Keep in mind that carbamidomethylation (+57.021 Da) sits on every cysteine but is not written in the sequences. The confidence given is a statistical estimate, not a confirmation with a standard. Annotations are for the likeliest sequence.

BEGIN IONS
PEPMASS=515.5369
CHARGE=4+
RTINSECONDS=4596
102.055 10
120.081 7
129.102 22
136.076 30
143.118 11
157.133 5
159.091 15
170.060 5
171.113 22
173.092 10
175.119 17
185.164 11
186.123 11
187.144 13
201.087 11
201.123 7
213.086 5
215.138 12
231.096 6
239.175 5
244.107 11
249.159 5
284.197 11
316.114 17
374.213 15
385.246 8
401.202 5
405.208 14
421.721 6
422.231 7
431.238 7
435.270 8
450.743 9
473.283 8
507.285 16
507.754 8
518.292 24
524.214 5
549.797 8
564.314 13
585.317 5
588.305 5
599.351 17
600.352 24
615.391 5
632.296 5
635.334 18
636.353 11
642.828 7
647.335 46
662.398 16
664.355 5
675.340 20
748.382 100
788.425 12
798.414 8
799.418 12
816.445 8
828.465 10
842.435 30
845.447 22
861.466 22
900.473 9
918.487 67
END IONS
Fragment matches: 175.119 y1 +R, 632.296 y6, 842.435 y8 +PL, 421.721 y8^2+, 549.797 y11^2+ +AGK, 585.317 y12^2+ +A, 642.828 y13^2+ +D, 662.398 b7, 600.352 b13-H2O^2+, 129.102 a2, 102.055 imm E
Ranking:
#1 VGAHLLALDAAGKPLGEAEAR | 90%
Modifications: none
Molecular formula: C90H151N27O28
Error: -1.8 ppm
Explained intensity: 16%
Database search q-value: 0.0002
Measured neutral mass: 2058.118 Da
Probable second peptide in the scan: LGLTELTER, 2+, precursor 516.29. Ions: 171.113 b2, 284.197 b3, 385.246 b4, 405.208 y3, 518.292 y4, 647.335 y5, 748.382 y6, 861.466 y7, 918.487 y8

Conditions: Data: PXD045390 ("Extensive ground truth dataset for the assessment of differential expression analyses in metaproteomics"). The digestion used trypsin. MS/MS on Orbitrap Exploris 480, fragmentation by HCD.